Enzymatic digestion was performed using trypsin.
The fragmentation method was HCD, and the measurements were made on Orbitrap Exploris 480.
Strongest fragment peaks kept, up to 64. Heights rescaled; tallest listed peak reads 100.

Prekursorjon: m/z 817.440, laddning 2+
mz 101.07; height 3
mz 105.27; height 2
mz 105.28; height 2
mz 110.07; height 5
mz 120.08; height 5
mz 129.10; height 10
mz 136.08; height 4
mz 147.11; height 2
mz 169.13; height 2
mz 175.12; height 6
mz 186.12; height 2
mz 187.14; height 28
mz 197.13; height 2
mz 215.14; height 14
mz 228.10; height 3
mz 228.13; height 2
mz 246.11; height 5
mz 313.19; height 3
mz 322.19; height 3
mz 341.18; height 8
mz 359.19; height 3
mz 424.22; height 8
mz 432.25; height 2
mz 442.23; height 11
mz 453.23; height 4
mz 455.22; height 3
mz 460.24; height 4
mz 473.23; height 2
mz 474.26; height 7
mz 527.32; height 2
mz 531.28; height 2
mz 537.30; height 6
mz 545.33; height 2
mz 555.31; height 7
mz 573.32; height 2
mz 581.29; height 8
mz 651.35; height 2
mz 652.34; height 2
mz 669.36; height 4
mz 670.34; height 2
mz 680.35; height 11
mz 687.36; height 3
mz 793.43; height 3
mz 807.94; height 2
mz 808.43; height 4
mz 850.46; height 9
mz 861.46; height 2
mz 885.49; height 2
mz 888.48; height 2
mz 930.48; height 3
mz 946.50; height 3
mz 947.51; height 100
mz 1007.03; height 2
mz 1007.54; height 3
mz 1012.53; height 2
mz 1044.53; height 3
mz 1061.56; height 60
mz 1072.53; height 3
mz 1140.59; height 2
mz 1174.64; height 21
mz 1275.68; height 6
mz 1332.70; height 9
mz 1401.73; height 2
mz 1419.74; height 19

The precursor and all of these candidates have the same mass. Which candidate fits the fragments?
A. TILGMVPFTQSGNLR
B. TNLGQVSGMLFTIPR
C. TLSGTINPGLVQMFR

Answer: C
Totals of matched b and y ions: 3 for A, 1 for B and 20 for C.

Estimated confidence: 0.99
Explained peaks:
m/z 101.07: imm. Q
m/z 120.08: imm. F
m/z 175.12: y1
m/z 187.14: a2
m/z 197.13: b2-H2O
m/z 215.14: b2
m/z 228.10: internal SGT-H2O
m/z 228.13: internal IN
m/z 246.11: internal SGT
m/z 322.19: y2
m/z 341.18: b4-H2O
m/z 359.19: b4
m/z 432.25: a5
m/z 442.23: b5-H2O
m/z 453.23: y3
m/z 460.24: b5
m/z 474.26: y8++
m/z 531.28: y9++
m/z 545.33: a6
m/z 555.31: b6-H2O
m/z 573.32: b6
m/z 581.29: y4
m/z 669.36: b7-H2O
m/z 670.34: b7-NH3
m/z 680.35: y5
m/z 687.36: b7
m/z 793.43: y6
m/z 808.43: prec-H2O++
m/z 850.46: y7
m/z 930.48: y8-NH3
m/z 947.51: y8
m/z 1044.53: y9-NH3
m/z 1061.56: y9
m/z 1174.64: y10
m/z 1275.68: y11
m/z 1332.70: y12
m/z 1401.73: y13-H2O
m/z 1419.74: y13